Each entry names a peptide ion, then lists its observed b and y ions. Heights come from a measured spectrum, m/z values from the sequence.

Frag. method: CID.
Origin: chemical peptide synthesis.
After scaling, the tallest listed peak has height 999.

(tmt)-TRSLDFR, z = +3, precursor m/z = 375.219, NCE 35
175.119 10 y1
244.163 20 b2^2
287.679 10 b3^2
322.187 440 y2
344.221 10 b4^2
401.735 999 b5^2
437.214 20 y3
475.269 20 b6^2

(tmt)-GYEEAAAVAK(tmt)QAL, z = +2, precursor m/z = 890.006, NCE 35
287.192 30 b1
429.784 10 y6^2
450.255 80 b2
579.298 200 b3
688.456 180 y4
708.340 300 b4
724.911 410 b10^2
759.493 390 y5
779.377 250 b5
788.940 999 b11^2
824.459 539 b12^2
850.414 300 b6
858.561 220 y6
921.452 350 b7
929.598 220 y7
1000.635 210 y8
1020.520 330 b8
1071.672 230 y9
1091.557 170 b9
1200.715 160 y10
1329.758 80 y11
1448.815 20 b10
1492.821 40 y12

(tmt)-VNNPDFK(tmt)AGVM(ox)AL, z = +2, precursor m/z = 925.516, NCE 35
329.239 90 b1
443.282 110 b2
506.264 10 y5
557.324 310 b3
577.301 10 y6
637.369 320 b7^2
647.357 20 y10^2
654.377 60 b4
672.887 280 b8^2
701.398 470 b9^2
704.379 30 y11^2
750.932 839 b10^2
769.404 999 b5
824.450 350 b11^2
859.969 519 b12^2
916.473 50 b6
934.559 40 y7
1081.628 480 y8
1196.655 20 y9
1273.730 70 b7
1293.707 210 y10
1344.768 70 b8
1401.789 20 b9
1407.750 40 y11
1500.858 40 b10
1521.793 90 y12

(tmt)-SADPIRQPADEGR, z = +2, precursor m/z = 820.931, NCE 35
232.140 20 y2
317.202 20 b1
361.183 340 y3
388.239 30 b2
476.210 10 y4
503.266 949 b3
569.802 999 y10^2
627.315 20 y11^2
640.843 70 b10^2
644.300 60 y6
705.365 10 b11^2
713.403 10 b5
733.875 30 b12^2
772.358 50 y7
869.504 30 b6
997.563 30 b7
1138.596 509 y10
1165.653 10 b9
1280.680 430 b10
1409.722 90 b11
1466.744 20 b12

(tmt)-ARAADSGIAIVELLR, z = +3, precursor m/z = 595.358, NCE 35
175.119 50 y1
229.158 90 b2^2
264.676 30 b3^2
288.203 20 y2
300.195 40 b4^2
301.207 30 b1
315.203 10 y5^2
357.708 999 b5^2
371.745 10 y6^2
401.287 300 y3
429.735 180 b7^2
463.805 30 y8^2
486.277 300 b8^2
492.316 30 y9^2
521.796 559 b9^2
528.346 90 b3
530.330 260 y4
535.832 20 y10^2
578.338 599 b10^2
599.383 20 b4
627.872 380 b11^2
629.398 549 y5
692.393 999 b12^2
714.410 60 b5
742.482 330 y6
748.935 370 b13^2
801.442 10 b6
805.477 140 b14^2
813.519 629 y7
858.463 100 b7
926.603 40 y8
971.547 80 b8
983.625 50 y9
1042.584 120 b9
1070.657 450 y10
1155.668 40 b10

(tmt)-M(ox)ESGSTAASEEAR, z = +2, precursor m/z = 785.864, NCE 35
246.156 579 y2
331.659 10 y6^2
375.199 420 y3
377.206 150 b1
417.701 40 y8^2
504.241 70 y4
506.248 360 b2
533.244 40 y11^2
591.273 120 y5
593.280 150 b3
597.765 20 y12^2
650.302 110 b4
662.310 180 y6
733.348 220 y7
737.334 659 b5
834.395 180 y8
838.381 90 b6
909.419 190 b7
921.427 160 y9
978.449 360 y10
980.456 430 b8
1065.481 999 y11
1067.488 140 b9
1194.523 430 y12
1196.530 340 b10
1325.573 879 b11
1396.610 230 b12

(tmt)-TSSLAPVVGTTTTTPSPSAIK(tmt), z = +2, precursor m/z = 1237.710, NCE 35
376.276 110 y1
418.250 50 b2
489.360 70 y2
505.282 220 b3
560.397 60 y3
618.366 440 b4
647.429 20 y4
689.403 949 b5
744.482 340 y5
745.917 80 y13^2
786.456 80 b6
831.514 60 y6
885.524 340 b7
893.512 20 y16^2
928.567 999 y7
984.593 420 b8
985.572 150 y18^2
1029.088 10 y19^2
1029.614 290 y8
1041.614 110 b9
1130.662 180 y9
1142.662 110 b10
1243.710 30 b11
1332.757 160 y11
1344.757 70 b12
1433.805 90 y12
1445.805 100 b13
1490.826 500 y13
1546.853 210 b14
1589.895 200 y14
1688.963 20 y15
1730.937 70 b16
1786.016 559 y16
1857.053 100 y17
1915.022 10 b18
1970.137 20 y18
1986.059 20 b19

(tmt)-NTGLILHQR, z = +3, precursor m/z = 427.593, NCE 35
175.119 90 y1
220.622 250 y3^2
277.164 330 y4^2
303.178 280 y2
333.706 280 y5^2
344.213 10 b1
390.248 50 y6^2
418.759 80 y7^2
440.236 979 y3
445.261 30 b2
469.283 10 y8^2
489.800 160 b7^2
502.282 370 b3
553.320 959 y4
615.366 999 b4
666.405 190 y5
728.450 559 b5
841.534 130 b6

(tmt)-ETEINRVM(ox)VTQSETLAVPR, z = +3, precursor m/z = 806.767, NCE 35
656.409 10 y6
773.908 10 b11^2
785.452 999 y7
915.499 10 y16^2
1024.530 20 b16^2
1030.544 10 y18^2
1074.064 10 b17^2
1101.590 10 y10

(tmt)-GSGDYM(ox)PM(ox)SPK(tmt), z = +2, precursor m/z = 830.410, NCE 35
287.192 10 b1
374.224 20 b2
376.276 90 y1
402.728 10 y5^2
431.245 30 b3
473.328 430 y2
546.272 999 b4
560.361 140 y3
615.291 10 y8^2
643.802 30 y9^2
687.318 30 y10^2
707.396 60 y4
709.335 160 b5
804.449 470 y5
856.371 330 b6
951.484 30 y6
953.424 20 b7
1100.459 60 b8
1114.547 360 y7
1187.491 100 b9
1284.544 10 b10
1286.596 20 y9

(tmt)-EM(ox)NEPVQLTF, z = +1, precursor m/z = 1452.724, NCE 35
506.248 30 b2
620.291 91 b3
704.398 101 y6
749.334 787 b4
833.440 20 y7
846.386 50 b5
945.455 454 b6
947.483 20 y8
1073.513 706 b7
1094.519 161 y9
1186.598 999 b8
1287.645 706 b9

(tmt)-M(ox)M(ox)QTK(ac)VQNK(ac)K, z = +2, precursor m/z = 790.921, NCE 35
317.218 250 y2
329.698 20 y5^2
377.206 130 b1
414.751 170 y6^2
431.261 290 y3
462.230 50 b5^2
465.274 20 y7^2
511.764 30 b6^2
524.241 140 b2
529.304 40 y8^2
559.320 340 y4
575.794 80 b7^2
602.821 460 y9^2
632.815 160 b8^2
652.300 80 b3
658.388 350 y5
717.868 999 b9^2
753.347 240 b4
828.494 190 y6
923.453 370 b5
929.541 110 y7
1022.521 809 b6
1057.600 60 y8
1150.580 450 b7
1204.635 90 y9
1264.623 200 b8
1434.728 70 b9

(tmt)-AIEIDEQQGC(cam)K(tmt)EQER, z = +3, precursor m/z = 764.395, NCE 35
301.207 207 b1
304.162 38 y2
414.291 226 b2
432.220 189 y3
459.764 38 y5^2
539.779 38 y6^2
543.334 452 b3
561.263 94 y4
568.290 132 y7^2
632.319 132 y8^2
656.418 320 b4
696.349 603 y9^2
771.445 999 b5
818.383 94 y11^2
865.961 226 b11^2
874.925 434 y12^2
900.488 358 b6
918.521 38 y5
930.482 264 b12^2
939.447 339 y13^2
994.512 170 b13^2
995.989 415 y14^2
1028.546 94 b7
1059.033 509 b14^2
1078.551 38 y6
1135.573 113 y7
1156.605 19 b8
1213.626 38 b9
1263.631 19 y8
1373.657 19 b10
1391.690 38 y9

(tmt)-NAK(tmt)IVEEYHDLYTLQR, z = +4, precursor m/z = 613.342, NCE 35
303.178 10 y2
344.213 10 b1
386.758 30 b3^2
416.262 60 y3
443.300 60 b4^2
492.834 80 b5^2
514.961 220 b9^3
517.309 120 y4
522.591 30 y12^3
523.275 130 y8^2
553.303 999 b10^3
557.355 210 b6^2
560.286 20 y13^3
604.807 190 y9^2
621.877 659 b7^2
645.352 90 b12^3
669.328 40 y10^2
679.035 30 b13^3
680.373 250 y5
703.408 310 b8^2
716.730 20 b14^3
759.416 30 b15^3
771.938 20 b9^2
772.508 20 b3
783.383 20 y12^2
793.457 180 y6
829.451 30 b10^2
839.925 40 y13^2
885.993 10 b11^2
908.484 250 y7
1045.542 20 y8